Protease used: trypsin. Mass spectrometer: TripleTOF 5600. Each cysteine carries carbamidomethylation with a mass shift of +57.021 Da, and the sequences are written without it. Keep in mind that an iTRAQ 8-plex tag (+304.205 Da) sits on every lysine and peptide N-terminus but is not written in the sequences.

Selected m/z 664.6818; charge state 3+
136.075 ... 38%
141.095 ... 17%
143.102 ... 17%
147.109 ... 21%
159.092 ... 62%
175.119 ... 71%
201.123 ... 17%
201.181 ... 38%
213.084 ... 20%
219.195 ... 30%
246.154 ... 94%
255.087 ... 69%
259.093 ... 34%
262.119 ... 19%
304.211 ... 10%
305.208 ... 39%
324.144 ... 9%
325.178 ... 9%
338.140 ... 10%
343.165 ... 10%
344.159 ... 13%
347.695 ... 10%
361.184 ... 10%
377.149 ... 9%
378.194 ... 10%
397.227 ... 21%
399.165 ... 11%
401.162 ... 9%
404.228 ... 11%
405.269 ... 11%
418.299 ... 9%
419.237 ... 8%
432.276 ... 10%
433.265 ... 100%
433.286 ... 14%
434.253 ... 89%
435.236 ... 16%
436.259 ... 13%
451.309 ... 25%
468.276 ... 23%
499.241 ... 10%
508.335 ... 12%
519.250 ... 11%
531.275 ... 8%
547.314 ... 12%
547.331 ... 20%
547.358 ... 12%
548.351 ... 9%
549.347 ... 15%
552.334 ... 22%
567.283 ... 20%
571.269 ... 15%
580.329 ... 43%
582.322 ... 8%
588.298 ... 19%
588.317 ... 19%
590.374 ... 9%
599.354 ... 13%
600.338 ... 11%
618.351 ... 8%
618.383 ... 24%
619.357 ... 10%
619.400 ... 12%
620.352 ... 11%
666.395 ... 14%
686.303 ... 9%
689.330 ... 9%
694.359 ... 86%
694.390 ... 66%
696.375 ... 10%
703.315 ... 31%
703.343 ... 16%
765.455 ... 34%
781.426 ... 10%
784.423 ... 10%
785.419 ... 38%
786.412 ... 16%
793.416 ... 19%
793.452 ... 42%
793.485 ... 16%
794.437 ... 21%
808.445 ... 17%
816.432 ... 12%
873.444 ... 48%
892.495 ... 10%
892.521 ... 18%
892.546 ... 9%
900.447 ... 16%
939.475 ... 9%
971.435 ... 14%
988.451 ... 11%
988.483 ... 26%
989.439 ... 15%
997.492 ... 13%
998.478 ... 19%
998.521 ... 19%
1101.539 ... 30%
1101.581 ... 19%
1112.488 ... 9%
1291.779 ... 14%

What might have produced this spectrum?
QFNVVLNGLDNLDAR
Conf.: 90%
Close rivals: none in contention

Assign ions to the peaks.
y1 175.119, y2 246.154, y3 361.184, y5 588.317, y6 703.343, y7 816.432, y8 873.444, b1 433.265, b2 580.329, b3 694.390, b4 793.452, b5 892.521, y3-17 344.159, y6-17 686.303, y6-18^2 343.165, a1 405.269, a2 552.334, a3 666.395, a4 765.455

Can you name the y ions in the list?
y1, y2, y3, y5, y6, y7 and y8.

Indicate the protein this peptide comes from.
SUMO-activating enzyme subunit (Ahy_B08g089835, A0A444XYY5), residues 136 to 150; number of other genes with the same peptide: 1.

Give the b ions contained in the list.
b1, b2, b3, b4 and b5.

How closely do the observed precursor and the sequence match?
The mass error is -25.4 ppm, as the calculated m/z is 664.6987.